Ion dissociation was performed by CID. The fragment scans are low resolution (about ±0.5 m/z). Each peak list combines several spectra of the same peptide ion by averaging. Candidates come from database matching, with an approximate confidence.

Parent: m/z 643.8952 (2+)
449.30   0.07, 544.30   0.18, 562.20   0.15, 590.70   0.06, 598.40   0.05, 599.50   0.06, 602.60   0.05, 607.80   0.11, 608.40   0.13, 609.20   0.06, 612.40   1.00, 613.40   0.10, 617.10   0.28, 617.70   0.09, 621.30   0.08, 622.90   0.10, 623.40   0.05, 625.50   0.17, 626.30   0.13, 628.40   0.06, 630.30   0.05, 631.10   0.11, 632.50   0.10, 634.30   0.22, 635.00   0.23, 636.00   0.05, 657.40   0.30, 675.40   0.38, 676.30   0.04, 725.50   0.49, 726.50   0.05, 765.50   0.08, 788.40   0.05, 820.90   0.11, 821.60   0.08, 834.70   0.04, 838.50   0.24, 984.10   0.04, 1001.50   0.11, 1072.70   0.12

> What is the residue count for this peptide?
Length: 11 residues.

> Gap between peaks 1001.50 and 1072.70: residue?
The gap amounts to 71.20; the matching residue is alanine (A) at residue mass 71.04.

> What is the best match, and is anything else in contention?
TLAYLLPIVQR
Chance of being right: 99%

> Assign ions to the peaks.
449.30 (b4); 544.30 (b5-18); 562.20 (b5); 612.40 (y5); 613.40 (y5 iso1); 635.00 (p-18^2); 657.40 (b6-18); 675.40 (b6); 676.30 (b6 iso1); 725.50 (y6); 726.50 (y6 iso1); 821.60 (y7-17); 838.50 (y7); 1001.50 (y8); 1072.70 (y9)

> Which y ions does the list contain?
y5, y6, y7, y8 and y9.

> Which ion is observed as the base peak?
That's y5 at m/z 612.40, in other words the last 5 residues (PIVQR), charge 1+.

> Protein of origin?
ATP-dependent RNA helicase dbp7 (dbp7, O60173), residues 192 to 202.